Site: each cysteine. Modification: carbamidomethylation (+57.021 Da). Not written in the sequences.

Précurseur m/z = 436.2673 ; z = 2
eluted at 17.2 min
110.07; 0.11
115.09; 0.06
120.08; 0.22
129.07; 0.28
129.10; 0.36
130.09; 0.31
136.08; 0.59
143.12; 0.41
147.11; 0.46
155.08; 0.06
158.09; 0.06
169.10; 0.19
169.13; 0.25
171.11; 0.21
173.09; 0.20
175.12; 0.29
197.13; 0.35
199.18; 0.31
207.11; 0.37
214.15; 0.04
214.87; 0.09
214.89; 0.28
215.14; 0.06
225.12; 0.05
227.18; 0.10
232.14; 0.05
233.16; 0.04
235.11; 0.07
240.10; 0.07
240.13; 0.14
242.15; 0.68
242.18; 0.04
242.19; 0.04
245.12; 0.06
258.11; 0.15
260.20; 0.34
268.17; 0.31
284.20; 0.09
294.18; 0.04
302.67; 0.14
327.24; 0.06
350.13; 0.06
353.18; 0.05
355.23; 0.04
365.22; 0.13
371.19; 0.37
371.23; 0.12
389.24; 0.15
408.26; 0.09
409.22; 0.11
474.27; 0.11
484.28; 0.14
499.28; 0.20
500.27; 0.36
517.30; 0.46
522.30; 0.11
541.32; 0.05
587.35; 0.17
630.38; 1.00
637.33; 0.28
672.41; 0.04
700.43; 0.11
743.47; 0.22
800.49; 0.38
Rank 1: AGLLQEIK, 0.99
Precursor error: +3.0 ppm
From protein: 30S ribosomal protein S21, chloroplastic (LOC100828601, I1HY53)
Order not shown by the fragments: none
Peak assignments: 630.38 [y5] | 242.15 [b3] | 517.30 [y4] | 147.11 [y1] | 800.49 [y7] | 500.27 [y4-NH3] | 129.10 [y1-H2O] | 260.20 [y2] | 130.09 [y1-NH3] | 129.07 [b2] | 743.47 [y6] | 499.28 [y4-H2O] | 389.24 [y3] | 484.28 [int LLQE] | 371.23 [y3-H2O] | 284.20 [int GLL] | 327.24 [a4] | 355.23 [b4] | 214.15 [a3] | 242.19 [y2-H2O]

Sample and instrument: Sample species: Brachypodium distachyon. Recorded for this sample: material: leaf; health: healthy; extract: co-immunoprecipitation eluate, in-gel trypsin digest. Proteolytic enzyme: trypsin. Spectra from Q Exactive HF, fragmentation method HCD.